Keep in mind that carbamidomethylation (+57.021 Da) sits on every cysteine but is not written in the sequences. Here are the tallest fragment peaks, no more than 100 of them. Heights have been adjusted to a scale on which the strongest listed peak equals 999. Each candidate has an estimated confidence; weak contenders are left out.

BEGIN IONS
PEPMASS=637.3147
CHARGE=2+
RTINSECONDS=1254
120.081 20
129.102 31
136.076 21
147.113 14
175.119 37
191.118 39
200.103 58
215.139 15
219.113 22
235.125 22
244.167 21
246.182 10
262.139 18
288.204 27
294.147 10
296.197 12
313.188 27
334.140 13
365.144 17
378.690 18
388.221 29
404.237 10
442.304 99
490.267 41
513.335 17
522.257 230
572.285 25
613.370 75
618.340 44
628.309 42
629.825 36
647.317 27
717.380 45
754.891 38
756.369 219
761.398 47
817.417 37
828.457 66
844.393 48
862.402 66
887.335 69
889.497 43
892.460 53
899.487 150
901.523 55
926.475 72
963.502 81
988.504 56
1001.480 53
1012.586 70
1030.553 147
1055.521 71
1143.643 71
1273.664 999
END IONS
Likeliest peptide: AFEGIPHPYDK
Confidence: very strong, 99%
PTMs: none
Elemental formula: C60H84N14O17
Monoisotopic mass: 1272.6139 Da
Error: +0.8 ppm
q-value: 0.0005
From protein: 60S ribosomal protein L13a (CHLRE_12g532550v5, A0A2K3D4X3)
Protein positions: 90-100
Species: Chlamydomonas reinhardtii
Order not shown by the fragments: A1-F2, G4-I5, P6-H7, P8-Y9
Fragment matches:
147.113 y1
262.139 y2
522.257 y4
756.369 y6
378.690 y6^2
926.475 y8
1055.521 y9
219.113 b2
129.102 y1-18
191.118 a2
628.309 parent-18^2
334.140 int. FEG
120.081 Imm-F
136.076 Imm-Y

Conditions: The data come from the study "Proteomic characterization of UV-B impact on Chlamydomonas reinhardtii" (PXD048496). Derived from Chlamydomonas reinhardtii. Recorded for this sample: material: cells, membrane-enriched pellet; treatment: UV-B; time: 16 h; medium: High Salt Medium. The proteins underwent trypsin digestion. The peptides were measured on Q Exactive HF.